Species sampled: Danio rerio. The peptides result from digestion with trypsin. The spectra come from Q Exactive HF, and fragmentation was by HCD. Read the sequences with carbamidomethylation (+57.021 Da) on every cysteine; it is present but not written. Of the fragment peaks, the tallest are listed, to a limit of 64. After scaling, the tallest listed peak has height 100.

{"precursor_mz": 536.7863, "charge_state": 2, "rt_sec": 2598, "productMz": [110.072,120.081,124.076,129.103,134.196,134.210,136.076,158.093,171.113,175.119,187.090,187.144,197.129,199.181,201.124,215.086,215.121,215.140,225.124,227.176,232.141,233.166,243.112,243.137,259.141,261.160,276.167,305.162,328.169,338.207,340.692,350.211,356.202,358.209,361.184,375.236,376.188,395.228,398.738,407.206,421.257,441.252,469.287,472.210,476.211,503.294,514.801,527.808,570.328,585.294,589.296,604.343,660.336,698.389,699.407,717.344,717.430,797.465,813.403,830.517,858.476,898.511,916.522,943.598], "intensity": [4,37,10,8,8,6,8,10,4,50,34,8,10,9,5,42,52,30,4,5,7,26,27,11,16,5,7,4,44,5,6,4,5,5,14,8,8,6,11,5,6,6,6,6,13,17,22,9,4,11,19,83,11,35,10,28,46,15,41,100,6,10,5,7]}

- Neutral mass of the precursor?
  1071.558 Da, from (m/z − 1.00728) × 2.

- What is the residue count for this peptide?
  Residue count: 10.

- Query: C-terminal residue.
  R, arginine.

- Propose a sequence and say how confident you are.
  * ELLGALDEGR (99%)

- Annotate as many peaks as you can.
  158.093 (y1-NH3), 175.119 (y1), 215.140 (a2), 225.124 (b2-H2O), 232.141 (y2), 243.137 (b2), 338.207 (b3-H2O), 361.184 (y3), 395.228 (b4-H2O), 407.206 (y8-NH3++), 476.211 (y4), 589.296 (y5), 660.336 (y6)
Apparently also in the isolation window: FIDILCHR [z=2] - 261.160 (b2), 376.188 (b3), 472.210 (y3), 585.294 (y4), 813.403 (y6)